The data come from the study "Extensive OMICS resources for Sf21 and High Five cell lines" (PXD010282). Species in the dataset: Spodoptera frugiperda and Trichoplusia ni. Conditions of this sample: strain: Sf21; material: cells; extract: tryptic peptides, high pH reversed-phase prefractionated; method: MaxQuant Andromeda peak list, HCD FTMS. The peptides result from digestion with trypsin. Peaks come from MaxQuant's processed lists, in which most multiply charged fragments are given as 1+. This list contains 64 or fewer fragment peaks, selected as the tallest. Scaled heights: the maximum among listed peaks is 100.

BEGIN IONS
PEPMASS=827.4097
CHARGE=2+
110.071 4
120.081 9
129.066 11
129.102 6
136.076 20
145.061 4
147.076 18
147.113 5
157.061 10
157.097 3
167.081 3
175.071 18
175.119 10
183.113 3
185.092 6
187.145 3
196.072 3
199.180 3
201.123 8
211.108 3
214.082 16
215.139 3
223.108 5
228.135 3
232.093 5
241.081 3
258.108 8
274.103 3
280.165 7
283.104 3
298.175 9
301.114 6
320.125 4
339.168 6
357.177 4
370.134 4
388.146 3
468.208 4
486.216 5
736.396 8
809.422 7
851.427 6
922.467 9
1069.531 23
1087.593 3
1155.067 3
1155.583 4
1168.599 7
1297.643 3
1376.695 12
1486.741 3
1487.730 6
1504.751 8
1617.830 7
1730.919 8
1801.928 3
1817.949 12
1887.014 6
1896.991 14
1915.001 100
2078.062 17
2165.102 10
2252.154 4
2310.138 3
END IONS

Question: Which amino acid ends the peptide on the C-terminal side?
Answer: Arginine, R.

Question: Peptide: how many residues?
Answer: 14 residues in total.

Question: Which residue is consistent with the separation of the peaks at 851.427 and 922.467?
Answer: The distance between the peaks is 71.040, which fits the residue mass of alanine (A), 71.037.

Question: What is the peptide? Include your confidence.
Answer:
#1 EVQEVFADYLAVDR (near certain, 99%)

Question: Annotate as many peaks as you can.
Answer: y9 (1069.531), imm Y (136.076), y1 (175.119), y8 (922.467), imm F (120.081), a2 (201.123), y6 (736.396), y10 (1168.599), b3-H2O (339.168), y7 (851.427), b4 (486.216), b4-H2O (468.208), b3 (357.177), b2-H2O (211.108), y11 (1297.643)

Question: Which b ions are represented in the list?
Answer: b3 and b4.

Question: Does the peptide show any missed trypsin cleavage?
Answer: Missed cleavages: none.

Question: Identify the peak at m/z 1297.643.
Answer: The annotation at m/z 1297.643 is y11, which stands for the last 11 residues (EVFADYLAVDR), charge 1+.